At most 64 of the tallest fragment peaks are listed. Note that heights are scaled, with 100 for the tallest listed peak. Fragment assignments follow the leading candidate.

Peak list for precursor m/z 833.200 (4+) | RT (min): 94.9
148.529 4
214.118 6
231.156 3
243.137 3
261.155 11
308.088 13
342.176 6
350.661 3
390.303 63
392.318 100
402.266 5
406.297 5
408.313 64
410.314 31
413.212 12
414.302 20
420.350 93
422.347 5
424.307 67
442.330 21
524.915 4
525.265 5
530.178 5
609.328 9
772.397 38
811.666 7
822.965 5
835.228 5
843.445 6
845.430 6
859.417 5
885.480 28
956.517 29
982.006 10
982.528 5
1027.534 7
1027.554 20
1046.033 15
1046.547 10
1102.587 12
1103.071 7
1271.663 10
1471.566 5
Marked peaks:
- b2+, 214.118
- y2+, 261.155
- b4+, 342.176
- b5+, 413.212
- b7+, 609.328
- b8+, 772.397
- y16++, 843.445
- y8+, 845.430
- b9+, 885.480
- b10+, 956.517
- b11+, 1027.554
- y19++, 1046.033
- y20++, 1102.587
- y12+, 1271.663
Likeliest peptide: (+57.02)-VGAGAPVYLAAVLEYLTAEILELAGNAARDNK (confidence 40%); or something else (confidence 60%)
Observed mass: 3328.771 Da

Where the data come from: The sample was prepared from Homo sapiens. Sample details: material: kidney allograft glomeruli (laser-microdissected, FFPE). For digestion, trypsin was used. Mass spectrometer used: Q Exactive.